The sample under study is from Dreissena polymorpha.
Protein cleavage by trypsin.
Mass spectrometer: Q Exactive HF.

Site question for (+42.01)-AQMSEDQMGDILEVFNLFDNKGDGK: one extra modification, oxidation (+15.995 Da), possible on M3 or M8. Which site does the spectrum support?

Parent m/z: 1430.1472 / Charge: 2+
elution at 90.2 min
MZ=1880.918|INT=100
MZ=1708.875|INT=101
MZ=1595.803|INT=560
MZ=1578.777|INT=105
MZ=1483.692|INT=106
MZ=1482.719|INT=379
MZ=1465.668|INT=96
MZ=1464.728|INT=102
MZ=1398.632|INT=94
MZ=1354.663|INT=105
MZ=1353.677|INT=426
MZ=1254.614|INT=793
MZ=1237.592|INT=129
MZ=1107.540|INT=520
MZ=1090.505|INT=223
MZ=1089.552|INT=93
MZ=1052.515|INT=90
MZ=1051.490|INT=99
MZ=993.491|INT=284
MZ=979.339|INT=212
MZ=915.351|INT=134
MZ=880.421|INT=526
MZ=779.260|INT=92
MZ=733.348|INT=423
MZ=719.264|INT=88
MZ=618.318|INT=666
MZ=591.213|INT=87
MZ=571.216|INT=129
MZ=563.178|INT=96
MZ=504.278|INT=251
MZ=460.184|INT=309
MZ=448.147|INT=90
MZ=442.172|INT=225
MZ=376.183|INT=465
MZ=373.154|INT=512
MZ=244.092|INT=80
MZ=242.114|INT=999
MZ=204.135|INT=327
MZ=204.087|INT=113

It is M8, and not M3, that fits b3 at 373.154 and b4 at 460.184. The site is M8, that is, (+42.01)-AQMSEDQM(+15.99)GDILEVFNLFDNKGDGK.

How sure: 99%
Assigned peaks: 242.114: b2, 1254.614: y11, 618.318: y6, 1595.803: y14, 880.421: y8, 1107.540: y10, 373.154: b3, 376.183: y4, 1353.677: y12, 733.348: y7, 1482.719: y13, 204.135: y2, 460.184: b4, 993.491: y9, 504.278: y5, 442.172: b4-H2O, 1090.505: y10-NH3, 979.339: b8, 915.351: b8-CH4SO, 1237.592: y11-NH3, 571.216: b5-H2O, 1578.777: y14-NH3, 1464.728: y13-H2O, 1708.875: y15, 1880.918: y17, 448.147: int(DQM(+15.99)G), 244.092: int(DQ)